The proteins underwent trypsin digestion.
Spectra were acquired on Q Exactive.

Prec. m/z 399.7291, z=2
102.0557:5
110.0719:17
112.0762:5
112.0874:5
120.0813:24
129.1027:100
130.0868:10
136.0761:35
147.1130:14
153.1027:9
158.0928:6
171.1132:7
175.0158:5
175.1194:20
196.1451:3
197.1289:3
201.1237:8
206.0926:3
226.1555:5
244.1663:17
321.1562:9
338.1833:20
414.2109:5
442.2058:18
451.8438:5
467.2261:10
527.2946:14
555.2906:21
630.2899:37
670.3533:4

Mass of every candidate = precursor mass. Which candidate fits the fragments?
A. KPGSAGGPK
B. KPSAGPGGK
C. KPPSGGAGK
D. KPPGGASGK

Candidate A: KPGSAGGPK. Ion types: b and y; matched: 5 for A, 3 for B, 3 for C and 3 for D.

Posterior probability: 98%
Fragment assignments: 147.11 (y1), 244.17 (y2), 670.35 (y8), 226.16 (b2), 555.29 (b7), 129.10 (y1-H2O), 130.09 (y1-NH3), 527.29 (a7)